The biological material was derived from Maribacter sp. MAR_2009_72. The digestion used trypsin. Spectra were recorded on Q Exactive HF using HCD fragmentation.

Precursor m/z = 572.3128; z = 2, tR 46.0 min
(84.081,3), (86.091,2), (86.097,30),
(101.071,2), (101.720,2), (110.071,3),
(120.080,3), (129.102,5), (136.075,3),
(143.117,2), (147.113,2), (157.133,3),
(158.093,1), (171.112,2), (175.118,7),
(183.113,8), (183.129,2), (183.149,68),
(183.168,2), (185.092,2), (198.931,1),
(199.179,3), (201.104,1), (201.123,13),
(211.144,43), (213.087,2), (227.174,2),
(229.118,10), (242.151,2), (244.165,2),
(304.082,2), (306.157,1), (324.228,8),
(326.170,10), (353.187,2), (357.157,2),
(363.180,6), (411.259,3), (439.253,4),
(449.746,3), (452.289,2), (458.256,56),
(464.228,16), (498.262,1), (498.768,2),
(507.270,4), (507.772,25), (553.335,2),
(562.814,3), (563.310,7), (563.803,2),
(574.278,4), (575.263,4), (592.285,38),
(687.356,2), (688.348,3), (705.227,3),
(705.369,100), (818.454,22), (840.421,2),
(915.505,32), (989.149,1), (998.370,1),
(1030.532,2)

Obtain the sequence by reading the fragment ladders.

A precursor at m/z 572.3128 with charge 2+ means a neutral mass of 1142.611 Da.

y series, C-terminal end first, starting from the mass of water plus a proton (19.018):
y1 175.118: +156.100 = R
y2 306.157: +131.039 = M
y3 363.180: +57.023 = G
y4 464.228: +101.048 = T
y5 592.285: +128.057 = Q
y6 705.369: +113.084 = L/I
y7 818.454: +113.085 = L/I
y8 915.505: +97.051 = P
y9 1030.532: +115.027 = D
Beyond the last y ion, up to the whole peptide (MH+): 113.09 = L/I

b ions: N-terminus first, starting mass one proton (1.007):
b2 229.118: +228.111 = a gap (could be D + L/I, or E + V, or M + P, in either order)
b3 326.170: +97.052 = P
b4 439.253: +113.083 = L/I

Sequence matched: LDPIIQTGMR (theoretical mass 1142.612 Da). These steps cannot tell L from I.

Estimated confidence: 0.99
Identified fragments:
- imm. L/I, 86.10
- imm. Q, 101.07
- y1-NH3, 158.09
- y1, 175.12
- internal PI-CO, 183.15
- internal DP-CO, 185.09
- internal II-CO, 199.18
- a2, 201.12
- internal PI, 211.14
- internal DP, 213.09
- internal II, 227.17
- b2, 229.12
- internal IQ, 242.15
- y2, 306.16
- internal PII, 324.23
- b3, 326.17
- y6²⁺, 353.19
- y3, 363.18
- a4, 411.26
- b4, 439.25
- y8-NH3²⁺, 449.75
- internal PIIQ, 452.29
- y8²⁺, 458.26
- y4, 464.23
- internal PIIQT, 553.34
- prec-H2O²⁺, 563.31
- prec-NH3²⁺, 563.80
- y5-H2O, 574.28
- y5-NH3, 575.26
- y5, 592.29
- y6-H2O, 687.36
- y6-NH3, 688.35
- y6, 705.37
- y7, 818.45
- y8, 915.51
- y9, 1030.53